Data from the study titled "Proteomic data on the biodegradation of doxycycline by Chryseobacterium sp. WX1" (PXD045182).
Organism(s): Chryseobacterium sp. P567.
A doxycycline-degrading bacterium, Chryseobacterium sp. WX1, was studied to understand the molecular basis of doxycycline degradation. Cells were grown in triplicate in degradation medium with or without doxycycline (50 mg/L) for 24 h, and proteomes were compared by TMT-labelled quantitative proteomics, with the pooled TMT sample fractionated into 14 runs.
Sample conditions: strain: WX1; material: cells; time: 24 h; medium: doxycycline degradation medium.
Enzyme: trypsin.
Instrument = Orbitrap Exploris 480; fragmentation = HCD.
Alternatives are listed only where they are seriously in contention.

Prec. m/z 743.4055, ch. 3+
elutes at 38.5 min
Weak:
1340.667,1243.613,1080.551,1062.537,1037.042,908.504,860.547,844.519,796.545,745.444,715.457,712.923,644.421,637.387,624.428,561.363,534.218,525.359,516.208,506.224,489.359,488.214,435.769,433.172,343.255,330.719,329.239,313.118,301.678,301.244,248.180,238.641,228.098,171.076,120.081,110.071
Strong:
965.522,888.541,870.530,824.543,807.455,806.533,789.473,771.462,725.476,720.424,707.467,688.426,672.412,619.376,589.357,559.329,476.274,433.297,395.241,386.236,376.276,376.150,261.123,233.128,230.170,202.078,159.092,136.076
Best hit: (tmt)-VM(ox)LVTVPYDGTSTWGK(tmt)
Probability: 99%
Modified residues: a TMT 6/10/11-plex tag on the N-terminus, oxidation on M2 and a TMT 6/10/11-plex tag on K16; Error: -0.8 ppm; Explained intensity: 79%; Backbone bonds with an ion: 15 of 15; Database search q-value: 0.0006; Stretches of unproven order: none
Peaks accounted for:
433.297  y2
619.376  y3
888.541  b6
789.473  b5
771.462  b5-18
870.530  b6-18
720.424  y4
230.170  whole tag
376.150  int(PYD)
233.128  int(PY-28)
688.426  b4
376.276  y1
807.455  y5
589.357  b3
159.092  immonium W
725.476  b5-64
476.274  b2
824.543  b6-64
136.076  immonium Y
965.522  y7
261.123  int(PY)
433.172  int(PYDG)
624.428  b4-64
301.678  y3-17(2+)
1080.551  y8
860.547  a6
329.239  b1
1340.667  y10
525.359  b3-64
301.244  a1
561.363  a3
534.218  int(PYDGT)
908.504  y6
1243.613  y9
1062.537  y8-18